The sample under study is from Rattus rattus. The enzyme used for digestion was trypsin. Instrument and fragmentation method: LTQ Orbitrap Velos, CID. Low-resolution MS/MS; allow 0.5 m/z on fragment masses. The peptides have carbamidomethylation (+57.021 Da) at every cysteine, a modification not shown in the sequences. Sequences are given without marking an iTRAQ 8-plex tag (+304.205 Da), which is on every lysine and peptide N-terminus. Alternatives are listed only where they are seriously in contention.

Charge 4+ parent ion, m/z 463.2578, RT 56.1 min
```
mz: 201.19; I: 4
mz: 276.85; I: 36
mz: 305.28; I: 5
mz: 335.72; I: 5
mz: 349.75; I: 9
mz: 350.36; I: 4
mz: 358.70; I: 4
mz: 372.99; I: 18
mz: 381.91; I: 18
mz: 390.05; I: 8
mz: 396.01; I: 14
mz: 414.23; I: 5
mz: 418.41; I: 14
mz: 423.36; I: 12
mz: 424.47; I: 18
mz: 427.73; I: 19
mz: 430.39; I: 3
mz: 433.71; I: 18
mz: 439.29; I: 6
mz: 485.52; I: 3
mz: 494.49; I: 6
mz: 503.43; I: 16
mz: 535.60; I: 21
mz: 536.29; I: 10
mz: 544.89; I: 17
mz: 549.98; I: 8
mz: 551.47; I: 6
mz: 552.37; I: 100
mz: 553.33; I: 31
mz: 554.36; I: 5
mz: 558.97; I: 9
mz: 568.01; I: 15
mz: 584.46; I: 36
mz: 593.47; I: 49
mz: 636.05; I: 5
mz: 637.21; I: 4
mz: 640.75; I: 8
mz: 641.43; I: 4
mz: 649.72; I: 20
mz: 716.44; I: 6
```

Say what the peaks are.
276.85 -> y2²⁺ | 381.91 -> y4²⁺ | 430.39 -> y5-H2O²⁺ | 439.29 -> y5²⁺ | 503.43 -> y6²⁺ | 544.89 -> b6²⁺ | 552.37 -> y2 | 558.97 -> y7-H2O²⁺ | 568.01 -> y7²⁺ | 584.46 -> b7-H2O²⁺ | 593.47 -> b7²⁺ | 649.72 -> y8²⁺ or b8²⁺ | 716.44 -> b3

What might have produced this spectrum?
FTYEQDPITK
Est. probability: 0.99

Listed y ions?
y2, y4, y5, y6 and y7.

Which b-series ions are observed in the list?
b3, b6 and b7.